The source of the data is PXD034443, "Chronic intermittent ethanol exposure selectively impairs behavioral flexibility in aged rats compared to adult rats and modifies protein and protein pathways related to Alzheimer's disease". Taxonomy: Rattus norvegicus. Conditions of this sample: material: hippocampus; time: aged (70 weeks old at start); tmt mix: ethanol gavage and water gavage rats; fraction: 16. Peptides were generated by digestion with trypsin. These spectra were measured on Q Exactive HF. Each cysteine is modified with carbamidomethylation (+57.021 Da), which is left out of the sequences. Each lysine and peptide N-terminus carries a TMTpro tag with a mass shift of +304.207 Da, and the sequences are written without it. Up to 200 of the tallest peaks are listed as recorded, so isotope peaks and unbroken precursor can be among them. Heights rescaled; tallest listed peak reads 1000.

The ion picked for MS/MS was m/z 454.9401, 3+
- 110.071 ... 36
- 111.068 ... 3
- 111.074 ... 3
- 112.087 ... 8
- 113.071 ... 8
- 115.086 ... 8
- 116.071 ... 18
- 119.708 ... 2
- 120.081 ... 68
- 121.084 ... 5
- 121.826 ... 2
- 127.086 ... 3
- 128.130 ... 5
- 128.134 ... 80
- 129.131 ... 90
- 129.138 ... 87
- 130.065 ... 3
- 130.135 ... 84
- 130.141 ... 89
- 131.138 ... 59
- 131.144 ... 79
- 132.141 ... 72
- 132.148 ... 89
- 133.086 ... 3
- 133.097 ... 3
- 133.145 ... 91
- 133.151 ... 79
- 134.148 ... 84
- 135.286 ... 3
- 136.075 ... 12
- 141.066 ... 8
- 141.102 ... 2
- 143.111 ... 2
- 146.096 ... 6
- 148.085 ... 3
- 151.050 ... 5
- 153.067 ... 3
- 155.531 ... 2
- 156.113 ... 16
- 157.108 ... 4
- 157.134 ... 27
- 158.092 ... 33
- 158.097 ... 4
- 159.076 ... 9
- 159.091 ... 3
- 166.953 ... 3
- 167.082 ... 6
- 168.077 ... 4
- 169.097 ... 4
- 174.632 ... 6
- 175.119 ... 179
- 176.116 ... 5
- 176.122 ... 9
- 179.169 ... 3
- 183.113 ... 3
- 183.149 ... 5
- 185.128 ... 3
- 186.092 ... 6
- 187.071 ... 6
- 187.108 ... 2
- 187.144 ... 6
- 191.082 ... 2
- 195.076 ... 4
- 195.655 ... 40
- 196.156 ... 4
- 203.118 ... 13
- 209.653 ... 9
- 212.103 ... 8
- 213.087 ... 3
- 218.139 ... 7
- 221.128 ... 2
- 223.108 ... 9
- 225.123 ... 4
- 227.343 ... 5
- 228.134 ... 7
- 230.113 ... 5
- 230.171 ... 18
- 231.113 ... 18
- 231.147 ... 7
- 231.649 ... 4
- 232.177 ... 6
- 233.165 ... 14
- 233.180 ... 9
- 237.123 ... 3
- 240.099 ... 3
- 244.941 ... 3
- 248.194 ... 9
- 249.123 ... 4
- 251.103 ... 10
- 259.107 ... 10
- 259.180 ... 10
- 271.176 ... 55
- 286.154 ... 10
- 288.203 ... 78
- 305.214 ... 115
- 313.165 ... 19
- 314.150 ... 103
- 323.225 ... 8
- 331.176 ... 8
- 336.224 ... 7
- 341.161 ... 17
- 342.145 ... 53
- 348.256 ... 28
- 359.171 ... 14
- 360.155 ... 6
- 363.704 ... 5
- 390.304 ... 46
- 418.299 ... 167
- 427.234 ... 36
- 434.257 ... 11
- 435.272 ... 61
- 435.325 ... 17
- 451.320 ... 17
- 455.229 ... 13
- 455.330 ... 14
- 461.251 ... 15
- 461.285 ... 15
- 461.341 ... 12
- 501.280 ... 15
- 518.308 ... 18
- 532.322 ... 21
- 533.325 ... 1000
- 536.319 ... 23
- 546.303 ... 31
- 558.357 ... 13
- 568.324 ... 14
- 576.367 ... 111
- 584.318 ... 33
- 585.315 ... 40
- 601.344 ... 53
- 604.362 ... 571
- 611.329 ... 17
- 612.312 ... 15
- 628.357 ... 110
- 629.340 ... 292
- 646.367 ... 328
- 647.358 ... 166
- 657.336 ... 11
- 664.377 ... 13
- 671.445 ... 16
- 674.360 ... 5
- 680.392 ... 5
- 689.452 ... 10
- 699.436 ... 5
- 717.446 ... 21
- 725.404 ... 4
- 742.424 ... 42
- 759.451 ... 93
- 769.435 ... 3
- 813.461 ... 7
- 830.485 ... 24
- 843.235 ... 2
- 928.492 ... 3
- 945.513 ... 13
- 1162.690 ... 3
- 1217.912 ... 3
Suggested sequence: LDALQT(-18.01)FIR [0.90]
Modified residues: dehydration on T6
Explained intensity: 78%
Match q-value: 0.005
Source protein: Calcium-dependent secretion activator 1 (Cadps, Q62717)
Residues: 1007-1015
Annotated peaks: 533.325 -> b2; 604.362 -> b3; 646.367 -> y5; 629.340 -> y5-NH3; 175.119 -> y1; 418.299 -> b1; 305.214 -> cleaved tag; 576.367 -> a3; 628.357 -> y5-H2O; 759.451 -> y6; 133.145 -> reporter; 129.131 -> reporter; 130.141 -> reporter; 132.148 -> reporter; 129.138 -> reporter; 130.135 -> reporter; 134.148 -> reporter; 128.134 -> reporter; 133.151 -> reporter; 131.144 -> reporter; 288.203 -> y2; 132.141 -> reporter; 120.081 -> Imm-F; 435.272 -> y3; 131.138 -> reporter; 271.176 -> y2-NH3; 390.304 -> a1; 742.424 -> y6-NH3; 158.092 -> y1-NH3; 157.134 -> AL-CO internal; 830.485 -> y7; 717.446 -> b4; 518.308 -> y4; 231.113 -> T(-18.01)F internal; 341.161 -> QT(-18.01)F-H2O internal; 501.280 -> y4-NH3; 359.171 -> QT(-18.01)F internal; 945.513 -> y8; 203.118 -> T(-18.01)F-CO internal; 689.452 -> a4; 159.076 -> DA-CO internal; 176.122 -> y1 iso1; 112.087 -> Imm-R-NH3; 212.103 -> QT(-18.01) internal; 813.461 -> y7-NH3; 218.139 -> y3 2+; 187.071 -> DA internal; 128.130 -> reporter; 699.436 -> b4-H2O; 121.084 -> Imm-F iso1; 157.108 -> y1-H2O; 928.492 -> y8-NH3; 185.128 -> AL internal